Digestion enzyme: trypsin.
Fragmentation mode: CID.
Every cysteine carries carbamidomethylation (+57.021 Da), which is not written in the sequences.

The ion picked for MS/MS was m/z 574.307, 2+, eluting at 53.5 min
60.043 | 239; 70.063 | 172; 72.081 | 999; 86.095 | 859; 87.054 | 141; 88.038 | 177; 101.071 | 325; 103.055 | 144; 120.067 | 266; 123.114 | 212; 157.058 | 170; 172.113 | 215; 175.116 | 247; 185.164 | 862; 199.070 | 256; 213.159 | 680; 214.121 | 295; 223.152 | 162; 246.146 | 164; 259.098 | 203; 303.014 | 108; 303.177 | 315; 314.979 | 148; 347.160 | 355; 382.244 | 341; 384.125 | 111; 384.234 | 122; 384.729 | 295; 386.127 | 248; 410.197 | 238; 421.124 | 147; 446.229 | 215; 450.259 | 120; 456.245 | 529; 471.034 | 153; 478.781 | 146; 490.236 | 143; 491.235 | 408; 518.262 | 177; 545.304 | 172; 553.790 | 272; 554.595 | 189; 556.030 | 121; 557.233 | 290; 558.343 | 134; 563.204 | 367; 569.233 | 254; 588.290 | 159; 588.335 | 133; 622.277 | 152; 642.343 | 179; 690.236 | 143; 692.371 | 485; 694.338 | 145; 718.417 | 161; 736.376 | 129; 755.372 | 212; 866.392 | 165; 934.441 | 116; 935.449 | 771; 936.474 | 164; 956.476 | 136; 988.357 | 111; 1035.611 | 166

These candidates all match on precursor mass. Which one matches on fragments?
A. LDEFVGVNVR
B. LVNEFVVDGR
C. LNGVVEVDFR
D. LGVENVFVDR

Selected: B, LVNEFVVDGR. b and y ions matched: 1 for A, 7 for B, 1 for C and 1 for D.

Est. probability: 0.99
Annotated peaks:
175.116	y1
446.229	y4
545.304	y5
692.371	y6
935.449	y8
213.159	b2
456.245	b4
956.476	b9-NH3
185.164	a2
72.081	imm(V)
86.095	imm(L/I)
87.054	imm(N)
88.038	imm(D)